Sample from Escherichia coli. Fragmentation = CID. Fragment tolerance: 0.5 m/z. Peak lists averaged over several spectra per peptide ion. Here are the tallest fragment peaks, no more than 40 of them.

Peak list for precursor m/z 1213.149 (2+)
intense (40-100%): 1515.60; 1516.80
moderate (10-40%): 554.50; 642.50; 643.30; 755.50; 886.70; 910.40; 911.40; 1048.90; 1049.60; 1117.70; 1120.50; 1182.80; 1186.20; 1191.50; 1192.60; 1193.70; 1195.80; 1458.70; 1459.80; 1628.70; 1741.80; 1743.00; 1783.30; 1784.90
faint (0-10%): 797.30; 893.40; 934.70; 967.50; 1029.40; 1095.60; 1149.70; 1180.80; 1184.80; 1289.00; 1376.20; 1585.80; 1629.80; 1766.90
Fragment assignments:
y5: 642.50
y6 +L: 755.50
y7 +M: 886.70
y8 +Y: 1049.60
y9 +A: 1120.50
y12 +PQI: 1458.70
y13 +G: 1515.60
y14 +L: 1628.70
y15 +L: 1741.80
y21++: 1184.80
b8: 797.30
b9 +L: 910.40
b10 +G: 967.50
b9-NH3: 893.40
b17-NH3: 1766.90
b9 13C: 911.40
y12 13C: 1459.80
y14 13C: 1629.80
y15 13C: 1743.00
Match: GQNADVVLLGPQIAYMLPEIQR
Confidence: very strong, 99%
Modifications: none; Formula: C108H177N29O32S; Theoretical neutral mass: 2424.2835 Da; Intensity explained: 56%; Bond coverage: 10 of 21; Protein match: PTS system N,N'-diacetylchitobiose-specific EIIB component (chbB, P69795); Organism: Escherichia coli